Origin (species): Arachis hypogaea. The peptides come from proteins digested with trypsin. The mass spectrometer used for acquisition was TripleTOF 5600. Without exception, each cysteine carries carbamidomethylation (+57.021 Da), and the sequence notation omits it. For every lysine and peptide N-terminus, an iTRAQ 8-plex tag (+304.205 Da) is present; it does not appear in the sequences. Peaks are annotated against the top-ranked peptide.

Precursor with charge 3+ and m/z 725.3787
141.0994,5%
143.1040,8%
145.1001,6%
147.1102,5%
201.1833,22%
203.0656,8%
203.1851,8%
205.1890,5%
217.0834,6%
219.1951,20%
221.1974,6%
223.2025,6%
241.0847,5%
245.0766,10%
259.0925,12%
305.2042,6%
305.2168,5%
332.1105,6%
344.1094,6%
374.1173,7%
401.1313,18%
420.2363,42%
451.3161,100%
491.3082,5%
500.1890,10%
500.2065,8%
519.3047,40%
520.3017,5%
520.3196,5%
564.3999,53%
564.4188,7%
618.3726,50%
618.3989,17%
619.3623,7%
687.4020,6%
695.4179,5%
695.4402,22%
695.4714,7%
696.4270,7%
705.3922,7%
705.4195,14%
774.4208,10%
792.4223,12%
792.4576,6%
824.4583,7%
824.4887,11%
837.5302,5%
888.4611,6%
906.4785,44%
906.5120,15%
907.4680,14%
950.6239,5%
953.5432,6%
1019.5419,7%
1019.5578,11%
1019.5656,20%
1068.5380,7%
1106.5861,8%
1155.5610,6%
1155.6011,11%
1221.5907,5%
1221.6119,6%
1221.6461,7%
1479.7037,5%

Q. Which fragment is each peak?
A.
- internal SD, 203.0656
- internal DE, 245.0766
- internal EE, 259.0925
- internal DEE, 374.1173
- b_1, 420.2363
- y_1, 451.3161
- a_2, 491.3082
- b_2, 519.3047
- y_2, 564.3999
- b_3, 618.3726
- b_4-H2O, 687.4020
- y_3, 695.4402
- b_5-H2O, 774.4208
- y_4, 824.4887
- b_6-H2O, 888.4611
- b_6, 906.4785
- b_7, 1019.5656
- y_6, 1068.5380
- b_8, 1106.5861
- y_7, 1155.6011
- b_9, 1221.6119
- b_11, 1479.7037

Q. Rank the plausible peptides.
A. DVVSSNLSDEEMLK (confidence 99%)

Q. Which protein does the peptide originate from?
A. Galactokinase (Ahy_A01g001101, A0A445EM30), residues 381 to 394; number of other genes with the same peptide: 1.

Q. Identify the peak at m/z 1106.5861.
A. The peak at m/z 1106.5861 is b_8: the first 8 residues (DVVSSNLS), charge 1+.

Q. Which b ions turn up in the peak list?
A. b1, b2, b3, b6, b7, b8, b9 and b11.